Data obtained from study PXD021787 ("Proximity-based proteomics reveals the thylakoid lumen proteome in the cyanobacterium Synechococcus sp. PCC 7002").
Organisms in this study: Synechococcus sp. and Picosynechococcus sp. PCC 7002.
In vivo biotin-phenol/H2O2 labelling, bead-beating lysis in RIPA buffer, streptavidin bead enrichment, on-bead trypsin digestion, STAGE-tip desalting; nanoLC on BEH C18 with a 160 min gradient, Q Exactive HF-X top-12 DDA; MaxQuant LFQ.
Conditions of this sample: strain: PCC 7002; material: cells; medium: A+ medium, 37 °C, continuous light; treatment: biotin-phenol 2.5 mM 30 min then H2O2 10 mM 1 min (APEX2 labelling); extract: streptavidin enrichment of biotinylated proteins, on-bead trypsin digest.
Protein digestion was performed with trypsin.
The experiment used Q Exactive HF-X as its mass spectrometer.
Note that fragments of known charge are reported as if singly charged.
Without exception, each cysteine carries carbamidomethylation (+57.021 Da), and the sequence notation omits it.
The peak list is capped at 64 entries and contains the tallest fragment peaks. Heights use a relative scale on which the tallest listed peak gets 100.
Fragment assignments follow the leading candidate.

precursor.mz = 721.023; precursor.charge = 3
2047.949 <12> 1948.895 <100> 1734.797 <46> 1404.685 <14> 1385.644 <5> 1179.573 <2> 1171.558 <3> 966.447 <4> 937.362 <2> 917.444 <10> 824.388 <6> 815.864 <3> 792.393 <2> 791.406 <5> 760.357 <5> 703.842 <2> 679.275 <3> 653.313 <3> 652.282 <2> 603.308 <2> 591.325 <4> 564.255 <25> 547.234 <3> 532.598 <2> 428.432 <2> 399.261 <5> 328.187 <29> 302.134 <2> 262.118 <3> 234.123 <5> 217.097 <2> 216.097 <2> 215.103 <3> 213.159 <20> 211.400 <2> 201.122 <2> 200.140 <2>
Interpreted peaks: y5 (564.255) | y6 (679.275) | y8 (937.362) | y9^2 (547.234) | y11^2 (653.313) | y12 (1404.685) | y13^2 (760.357) | y14^2 (824.388) | y15 (1734.797) | y16^2 (917.444) | y17 (1948.895) | y18 (2047.949) | b2 (213.159) | b3 (328.187) | y14-NH3^2 (815.864) | y17-NH3^2 (966.447) | int. VD (215.103) | int. SQ (216.097) | int. DVS (302.134)
Hits: {"LVDVSQDVIVREEDCGTAR": "99%"}
PTMs: only the fixed ones | Explained intensity: 85% | Bond coverage: 12 of 18 | Order not shown by the fragments: I9-V10, C15-R19